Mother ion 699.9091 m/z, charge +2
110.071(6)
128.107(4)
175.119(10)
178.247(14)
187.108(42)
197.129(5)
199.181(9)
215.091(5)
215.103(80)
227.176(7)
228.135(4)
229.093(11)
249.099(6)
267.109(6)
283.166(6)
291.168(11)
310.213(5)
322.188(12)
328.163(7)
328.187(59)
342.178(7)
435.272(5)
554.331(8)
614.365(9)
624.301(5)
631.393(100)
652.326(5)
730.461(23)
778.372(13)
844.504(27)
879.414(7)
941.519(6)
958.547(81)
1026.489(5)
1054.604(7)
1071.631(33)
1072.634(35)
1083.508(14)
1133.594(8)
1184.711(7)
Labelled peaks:
175.12: y1 +R
322.19: y2 +F
435.27: y3 +I
631.39: y5 +PV
730.46: y6 +V
844.50: y7 +N
958.55: y8 +N
1071.63: y9 +L
1184.71: y10 +L
215.10: b2 +DV
328.19: b3 +L
614.37: y5-NH3
941.52: y8-NH3
1054.60: y9-NH3
652.33: b6-NH3
187.11: a2
197.13: internal VP
199.18: internal LL-CO
227.18: internal LL
228.14: internal LN
229.09: internal NN
310.21: internal PVI
328.16: internal NNV
342.18: internal LNN
1072.63: y9 iso1
Candidates, best first:
1. DVLLNNVPVIFR: 99%
Precursor error: +0.4 ppm | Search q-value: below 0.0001 | Precursor neutral mass: 1397.804 Da

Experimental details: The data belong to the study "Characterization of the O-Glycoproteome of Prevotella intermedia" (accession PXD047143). The biological material was derived from Prevotella intermedia ATCC 25611 = DSM 20706. Sample details: strain: ATCC 25611. Protein cleavage by trypsin. Measured on Orbitrap Fusion Lumos.